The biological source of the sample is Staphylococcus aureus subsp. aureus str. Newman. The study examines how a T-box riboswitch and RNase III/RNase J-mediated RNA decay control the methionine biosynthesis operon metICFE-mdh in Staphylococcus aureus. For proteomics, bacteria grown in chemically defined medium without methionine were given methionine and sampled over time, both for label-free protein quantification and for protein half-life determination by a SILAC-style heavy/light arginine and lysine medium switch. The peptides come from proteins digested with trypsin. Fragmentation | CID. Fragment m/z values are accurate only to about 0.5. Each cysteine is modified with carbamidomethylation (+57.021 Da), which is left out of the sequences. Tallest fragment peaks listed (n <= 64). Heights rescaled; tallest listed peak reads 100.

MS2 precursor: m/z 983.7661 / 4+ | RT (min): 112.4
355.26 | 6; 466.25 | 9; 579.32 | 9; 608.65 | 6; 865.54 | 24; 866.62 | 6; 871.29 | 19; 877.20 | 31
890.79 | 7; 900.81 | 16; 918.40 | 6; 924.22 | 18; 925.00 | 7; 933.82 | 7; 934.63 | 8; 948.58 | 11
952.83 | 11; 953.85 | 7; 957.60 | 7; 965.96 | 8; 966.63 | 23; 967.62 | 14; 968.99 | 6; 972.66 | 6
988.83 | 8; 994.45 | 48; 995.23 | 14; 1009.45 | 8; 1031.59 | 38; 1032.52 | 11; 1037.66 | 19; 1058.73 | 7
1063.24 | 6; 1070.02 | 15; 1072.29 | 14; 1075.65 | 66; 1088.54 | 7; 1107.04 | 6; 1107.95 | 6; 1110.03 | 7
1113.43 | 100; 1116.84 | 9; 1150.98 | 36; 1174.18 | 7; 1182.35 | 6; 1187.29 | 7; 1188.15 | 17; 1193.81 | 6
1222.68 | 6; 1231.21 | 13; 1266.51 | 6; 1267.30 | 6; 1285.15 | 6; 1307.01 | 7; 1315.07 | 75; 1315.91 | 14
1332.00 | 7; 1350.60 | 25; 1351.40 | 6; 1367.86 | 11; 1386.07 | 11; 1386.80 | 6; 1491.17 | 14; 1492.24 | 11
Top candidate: QLLQIINEPLAAPSANLSGRPSPTTFNHVYQDLNGR
Match confidence: probable
Alternatives: none in contention
PTMs: none; Molecular formula: C173H275N51O54; Mass error: +0.3 ppm; Cleavages seen: 12 of 35; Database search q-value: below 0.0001; Neutral mass: 3931.035 Da; Stretches of unproven order: Q1-L2, N7-E8, P9-L10, P13-S14, N16-G19, R20-V29, Y30-R36
Peaks accounted for: 355.26 b3; 466.25 b4-17; 579.32 b5-17; 865.54 y7; 866.62 y7 13C; 877.20 y24(3+); 900.81 y25(3+); 934.63 b8-18; 965.96 b19(2+); 994.45 y28(3+); 1031.59 b9-18; 1032.52 b9-18 13C; 1075.65 y30(3+); 1150.98 y32(3+); 1187.29 y21(2+); 1222.68 y22(2+); 1231.21 y34(3+); 1315.07 y24(2+); 1386.07 y26(2+); 1491.17 y28(2+)